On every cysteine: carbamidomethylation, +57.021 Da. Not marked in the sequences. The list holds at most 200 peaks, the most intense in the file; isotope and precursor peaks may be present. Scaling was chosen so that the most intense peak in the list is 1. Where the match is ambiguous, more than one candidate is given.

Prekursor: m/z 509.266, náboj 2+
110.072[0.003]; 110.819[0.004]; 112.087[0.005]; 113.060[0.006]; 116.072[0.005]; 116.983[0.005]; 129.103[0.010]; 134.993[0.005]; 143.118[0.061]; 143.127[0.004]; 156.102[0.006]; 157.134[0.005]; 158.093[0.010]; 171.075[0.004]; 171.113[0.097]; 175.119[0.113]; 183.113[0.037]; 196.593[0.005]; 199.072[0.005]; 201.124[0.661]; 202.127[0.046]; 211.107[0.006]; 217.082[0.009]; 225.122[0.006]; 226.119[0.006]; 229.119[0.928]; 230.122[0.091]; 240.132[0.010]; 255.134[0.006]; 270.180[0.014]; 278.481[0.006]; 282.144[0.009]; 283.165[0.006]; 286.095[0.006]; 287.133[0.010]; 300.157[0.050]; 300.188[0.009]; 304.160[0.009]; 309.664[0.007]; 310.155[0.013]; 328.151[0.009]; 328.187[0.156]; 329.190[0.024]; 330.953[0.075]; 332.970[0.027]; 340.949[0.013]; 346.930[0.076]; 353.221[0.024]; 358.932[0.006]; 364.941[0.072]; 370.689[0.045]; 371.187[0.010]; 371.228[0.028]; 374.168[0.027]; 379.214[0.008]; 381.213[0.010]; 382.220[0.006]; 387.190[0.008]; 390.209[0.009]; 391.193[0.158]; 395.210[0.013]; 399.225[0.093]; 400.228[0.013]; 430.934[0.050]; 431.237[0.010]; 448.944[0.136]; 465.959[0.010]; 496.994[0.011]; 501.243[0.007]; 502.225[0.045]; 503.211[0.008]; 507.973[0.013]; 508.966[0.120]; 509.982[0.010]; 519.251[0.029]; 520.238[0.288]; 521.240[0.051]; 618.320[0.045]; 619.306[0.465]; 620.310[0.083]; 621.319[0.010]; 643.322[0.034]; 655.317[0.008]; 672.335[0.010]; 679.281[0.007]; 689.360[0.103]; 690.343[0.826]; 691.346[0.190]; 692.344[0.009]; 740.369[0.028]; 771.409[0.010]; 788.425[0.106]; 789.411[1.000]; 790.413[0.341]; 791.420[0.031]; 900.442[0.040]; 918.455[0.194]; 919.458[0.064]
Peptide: VEVAVESQ(deam)R [0.99]
PTMs: deamidation on Q8; Formula: C42H72N12O17; Calculated monoisotopic mass: 1016.5138 Da; Share of listed intensity explained: 83%; From protein: GrpE protein homolog 2, mitochondrial (GRPEL2, Q8TAA5); Residues whose order the peaks leave open: none
Assignments:
| m/z | ion |
|---|---|
| 175.12 | y1 |
| 304.16 | y2 |
| 391.19 | y3 |
| 520.24 | y4 |
| 619.31 | y5 |
| 310.16 | y5²⁺ |
| 690.34 | y6 |
| 789.41 | y7 |
| 395.21 | y7²⁺ |
| 918.46 | y8 |
| 229.12 | b2 |
| 328.19 | b3 |
| 399.23 | b4 |
| 158.09 | y1-NH3 |
| 287.13 | y2-NH3 |
| 374.17 | y3-NH3 |
| 502.23 | y4-H2O |
| 503.21 | y4-NH3 |
| 672.34 | y6-H2O |
| 900.44 | y8-H2O |
| 211.11 | b2-H2O |
| 381.21 | b4-H2O |
| 201.12 | a2 |
| 371.23 | a4 |
| 143.12 | internal VA-CO |
| 171.11 | internal VA |
| 199.07 | internal ES-H2O |
| 217.08 | internal ES |
| 270.18 | internal VAV |
| 282.14 | internal EVA-H2O |
| 300.16 | internal EVA |
| 387.19 | internal AVES |
| 112.09 | imm. R-NH3 |
| 202.13 | a2 13C |
| 230.12 | b2 13C |
| 329.19 | b3 13C |
| 400.23 | b4 13C |
| 521.24 | y4 13C |
| 620.31 | y5 13C |
| 691.35 | y6 13C |
| 692.34 | y6 13C2 |
| 790.41 | y7 13C |
| 791.42 | y7 13C2 |
| 919.46 | y8 13C |

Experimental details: Origin (species): Homo sapiens. Enzyme: trypsin. Dissociation method: HCD.